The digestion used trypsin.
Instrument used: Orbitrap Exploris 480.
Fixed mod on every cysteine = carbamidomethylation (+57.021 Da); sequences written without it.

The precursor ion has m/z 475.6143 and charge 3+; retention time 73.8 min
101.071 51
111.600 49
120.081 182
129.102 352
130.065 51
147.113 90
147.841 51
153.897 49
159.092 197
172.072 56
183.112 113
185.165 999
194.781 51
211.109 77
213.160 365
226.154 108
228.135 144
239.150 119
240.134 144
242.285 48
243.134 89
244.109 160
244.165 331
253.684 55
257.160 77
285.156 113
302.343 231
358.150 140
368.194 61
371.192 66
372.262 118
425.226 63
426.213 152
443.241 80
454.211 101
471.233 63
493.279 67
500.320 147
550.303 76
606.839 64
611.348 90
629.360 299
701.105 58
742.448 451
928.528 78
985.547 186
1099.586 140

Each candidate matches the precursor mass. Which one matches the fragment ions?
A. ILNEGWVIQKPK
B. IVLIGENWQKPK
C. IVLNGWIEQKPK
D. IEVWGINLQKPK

C fits best. Number of matched b and y ions: 4 for A, 8 for B, 13 for C and 5 for D.

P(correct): 0.99
Fragment ions: y1 147.113 | y2 244.165 | y3 372.262 | y4 500.320 | y5 629.360 | y6 742.448 | y7 928.528 | y8 985.547 | y8^2+ 493.279 | y9 1099.586 | y9^2+ 550.303 | y10^2+ 606.839 | b2 213.160 | y1-18 129.102 | y2-18 226.154 | y5-18 611.348 | a2 185.165 | internal-NG 172.072 | internal-LN 228.135 | internal-IE 243.134 | internal-GW 244.109 | internal-QK 257.160 | internal-LNG 285.156 | internal-NGW 358.150 | internal-IEQ 371.192 | internal-LNGW 471.233 | imm Q 101.071 | imm W 159.092